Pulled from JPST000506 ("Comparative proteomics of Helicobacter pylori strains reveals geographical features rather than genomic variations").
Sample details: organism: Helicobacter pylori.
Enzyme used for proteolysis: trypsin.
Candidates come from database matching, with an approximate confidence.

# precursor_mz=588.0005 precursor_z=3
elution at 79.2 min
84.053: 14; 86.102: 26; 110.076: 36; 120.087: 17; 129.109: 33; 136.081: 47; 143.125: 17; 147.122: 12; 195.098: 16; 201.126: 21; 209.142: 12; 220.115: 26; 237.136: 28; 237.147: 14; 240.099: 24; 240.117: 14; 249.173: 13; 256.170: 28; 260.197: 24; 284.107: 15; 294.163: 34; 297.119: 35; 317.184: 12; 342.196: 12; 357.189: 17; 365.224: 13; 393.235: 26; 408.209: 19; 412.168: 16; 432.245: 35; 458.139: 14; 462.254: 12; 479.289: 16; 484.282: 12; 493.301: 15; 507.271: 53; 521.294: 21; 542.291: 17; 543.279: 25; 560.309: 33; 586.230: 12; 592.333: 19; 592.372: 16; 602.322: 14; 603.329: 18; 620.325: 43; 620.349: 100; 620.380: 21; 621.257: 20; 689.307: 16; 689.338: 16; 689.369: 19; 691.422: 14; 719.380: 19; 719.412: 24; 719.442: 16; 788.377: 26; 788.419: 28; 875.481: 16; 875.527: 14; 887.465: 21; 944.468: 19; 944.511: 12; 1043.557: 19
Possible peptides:
1) IHGVNVVVGVVEQGDIK, 99%
Modified residues: none
Formula: C78H132N22O24
Calculated mass: 1760.9785 Da
Precursor mass error: +0.7 ppm
Cleavages seen: 10 of 16
Taxon: Helicobacter pylori
Neutral mass: 1760.980 Da
Order taken from the database: I1-N5, G14-D15, I16-K17
Identified fragments: 260.197 -> y2, 432.245 -> y4, 560.309 -> y5, 689.338 -> y6, 788.419 -> y7, 887.465 -> y8, 944.511 -> y9, 1043.557 -> y10, 521.294 -> b5, 620.349 -> b6, 719.412 -> b7, 875.527 -> b9, 542.291 -> y5-H2O, 543.279 -> y5-NH3, 602.322 -> b6-H2O, 603.329 -> b6-NH3, 479.289 -> b10-NH3++, 691.422 -> a7, 256.170 -> int VVG